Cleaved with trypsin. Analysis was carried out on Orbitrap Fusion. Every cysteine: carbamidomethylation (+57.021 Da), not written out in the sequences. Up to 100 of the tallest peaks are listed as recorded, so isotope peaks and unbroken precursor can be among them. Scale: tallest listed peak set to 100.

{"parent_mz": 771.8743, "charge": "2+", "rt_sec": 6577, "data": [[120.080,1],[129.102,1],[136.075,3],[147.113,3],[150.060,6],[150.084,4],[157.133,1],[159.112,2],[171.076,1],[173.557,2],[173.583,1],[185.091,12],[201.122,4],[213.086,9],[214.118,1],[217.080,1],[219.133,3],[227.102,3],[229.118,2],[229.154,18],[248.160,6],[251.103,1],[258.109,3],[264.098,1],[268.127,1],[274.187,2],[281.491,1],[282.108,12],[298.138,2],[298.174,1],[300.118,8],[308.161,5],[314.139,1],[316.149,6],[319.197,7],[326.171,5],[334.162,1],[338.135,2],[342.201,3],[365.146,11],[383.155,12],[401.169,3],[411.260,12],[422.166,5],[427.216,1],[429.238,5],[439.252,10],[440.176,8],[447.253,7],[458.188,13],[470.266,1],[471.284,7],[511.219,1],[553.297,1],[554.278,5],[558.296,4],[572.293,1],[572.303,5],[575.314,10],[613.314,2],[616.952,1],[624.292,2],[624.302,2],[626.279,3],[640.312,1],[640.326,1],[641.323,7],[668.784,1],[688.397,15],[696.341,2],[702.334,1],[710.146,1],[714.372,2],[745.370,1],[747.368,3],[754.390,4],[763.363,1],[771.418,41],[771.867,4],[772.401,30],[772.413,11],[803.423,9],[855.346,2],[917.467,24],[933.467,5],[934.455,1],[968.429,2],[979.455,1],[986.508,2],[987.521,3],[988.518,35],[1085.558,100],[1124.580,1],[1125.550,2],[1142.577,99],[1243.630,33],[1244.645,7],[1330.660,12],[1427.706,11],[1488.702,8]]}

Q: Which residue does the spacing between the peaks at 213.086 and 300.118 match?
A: That is a gap of 87.032, so it matches serine (S) (residue mass 87.032).

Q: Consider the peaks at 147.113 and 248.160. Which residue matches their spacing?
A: Between the peaks lies a gap of 101.047, matching threonine (T), for which the residue mass is 101.048.

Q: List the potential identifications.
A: DPSTGPANDIQQATK - high, 99%

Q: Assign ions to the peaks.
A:
129.102  y1-H2O
147.113  y1
185.091  a2
201.122  int. DI-CO
213.086  b2
229.118  int. DI
248.160  y2
282.108  b3-H2O
300.118  b3
319.197  y3
383.155  b4-H2O
401.169  b4
440.176  b5-H2O
447.253  y4
458.188  b5
575.314  y5
613.314  y12-H2O^2
626.279  b7
688.397  y6
763.363  parent-NH3^2
771.867  parent^2
803.423  y7
855.346  b9
917.467  y8
968.429  b10
1085.558  y10
1125.550  y11-NH3
1142.577  y11
1243.630  y12
1330.660  y13
1427.706  y14

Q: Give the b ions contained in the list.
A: b2, b3, b4, b5, b7, b9 and b10.

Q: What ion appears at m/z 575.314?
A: Ion: y5. m/z: 575.314. Corresponds to the last 5 residues (QQATK), charge 1+.

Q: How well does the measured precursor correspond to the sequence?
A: Referenced to the computed m/z of 771.8734, the error is +1.2 ppm.